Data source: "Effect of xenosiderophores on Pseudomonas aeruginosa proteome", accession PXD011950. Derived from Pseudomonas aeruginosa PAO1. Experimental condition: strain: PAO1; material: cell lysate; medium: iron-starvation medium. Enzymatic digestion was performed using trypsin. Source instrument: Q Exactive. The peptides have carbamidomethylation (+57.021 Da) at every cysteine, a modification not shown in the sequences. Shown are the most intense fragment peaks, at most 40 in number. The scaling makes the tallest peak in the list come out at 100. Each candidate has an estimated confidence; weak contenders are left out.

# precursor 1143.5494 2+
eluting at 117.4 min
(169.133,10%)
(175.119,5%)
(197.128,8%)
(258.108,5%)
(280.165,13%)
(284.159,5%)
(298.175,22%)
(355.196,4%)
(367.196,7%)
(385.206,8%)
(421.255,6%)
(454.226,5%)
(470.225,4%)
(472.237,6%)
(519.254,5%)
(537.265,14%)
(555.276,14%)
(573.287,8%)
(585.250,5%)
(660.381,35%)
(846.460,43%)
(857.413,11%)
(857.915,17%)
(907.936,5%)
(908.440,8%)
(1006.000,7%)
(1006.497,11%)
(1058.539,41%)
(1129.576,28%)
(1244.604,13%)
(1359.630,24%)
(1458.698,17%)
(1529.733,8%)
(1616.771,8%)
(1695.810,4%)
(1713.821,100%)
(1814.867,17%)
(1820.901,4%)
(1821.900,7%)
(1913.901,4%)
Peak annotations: 175.12 = y1; 421.26 = y3; 660.38 = y6; 846.46 = y7; 1058.54 = y9; 1129.58 = y10; 1244.60 = y11; 1359.63 = y12; 1458.70 = y13; 1529.73 = y14; 1616.77 = y15; 1713.82 = y16; 857.41 = y16^2; 1814.87 = y17; 907.94 = y17^2; 1006.00 = y19^2; 472.24 = b5; 573.29 = b6; 1695.81 = y16-H2O; 258.11 = b3-H2O; 454.23 = b5-H2O; 555.28 = b6-H2O; 169.13 = int PV-CO; 197.13 = int PV; 280.17 = int PVT-H2O; 284.16 = int SPV; 298.18 = int PVT; 355.20 = int PSAV; 385.21 = int SPVT; 470.23 = int PSAVD; 585.25 = int PSAVDD; 857.92 = y16^2 M+1; 908.44 = y17^2 M+1; 1006.50 = y19^2 M+1
Candidates, best first: {"TSSPVTPSAVDDAPDWPAAFVR": "90%"}
PTMs: none | Elemental formula: C102H152N26O34 | Monoisotopic mass: 2285.0964 Da | Mass error: -5.3 ppm | Intensity explained: 93% | Backbone bonds with an ion: 14 of 21 | Protein: Pyochelin synthase PchD (pchD, Q9HWG3) | Protein's organism: Pseudomonas aeruginosa | Order taken from the database: T1-S3, P4-V5, P14-D15, P17-A19, F20-V21